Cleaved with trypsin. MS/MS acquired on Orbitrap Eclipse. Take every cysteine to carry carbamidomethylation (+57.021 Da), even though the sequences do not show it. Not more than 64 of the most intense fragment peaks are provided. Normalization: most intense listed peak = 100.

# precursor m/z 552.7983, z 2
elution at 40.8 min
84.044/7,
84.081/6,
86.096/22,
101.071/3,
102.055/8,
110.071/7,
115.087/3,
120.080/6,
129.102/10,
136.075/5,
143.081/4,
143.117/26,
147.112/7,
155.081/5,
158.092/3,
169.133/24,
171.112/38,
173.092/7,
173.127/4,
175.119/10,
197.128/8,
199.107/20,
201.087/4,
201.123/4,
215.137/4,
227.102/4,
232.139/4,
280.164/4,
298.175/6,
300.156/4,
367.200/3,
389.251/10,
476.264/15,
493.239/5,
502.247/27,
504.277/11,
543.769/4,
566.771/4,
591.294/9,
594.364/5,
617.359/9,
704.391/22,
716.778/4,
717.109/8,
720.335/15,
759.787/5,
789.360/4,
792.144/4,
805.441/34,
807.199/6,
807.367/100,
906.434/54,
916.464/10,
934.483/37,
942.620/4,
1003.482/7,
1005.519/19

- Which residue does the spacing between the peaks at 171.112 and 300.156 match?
  The interval measures 129.044 and matches glutamate (E), residue mass 129.043.

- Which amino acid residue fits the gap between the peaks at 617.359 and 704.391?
  A gap of 87.032 fits serine (S), residue mass 87.032.

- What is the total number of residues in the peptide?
  10 residues long.

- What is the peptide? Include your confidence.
  VAETSLDLTR (0.99)

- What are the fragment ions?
  175.119 y1; 389.251 y3; 504.277 y4; 617.359 y5; 704.391 y6; 805.441 y7; 934.483 y8; 1005.519 y9; 171.112 b2; 300.156 b3; 158.092 y1-NH3; 916.464 y8-H2O; 143.117 a2; 84.044 Imm-E-H2O; 86.096 Imm-L/I; 102.055 Imm-E

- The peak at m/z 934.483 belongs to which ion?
  Ion: y8. m/z: 934.483. Corresponds to the last 8 residues (ETSLDLTR), charge 1+.

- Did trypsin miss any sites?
  Zero.

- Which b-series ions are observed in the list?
  b2 and b3.

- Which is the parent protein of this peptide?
  ICE family protease (Caspase) p20 domain-containing protein (TGME49_206490, S8F2G8), residues 83 to 92.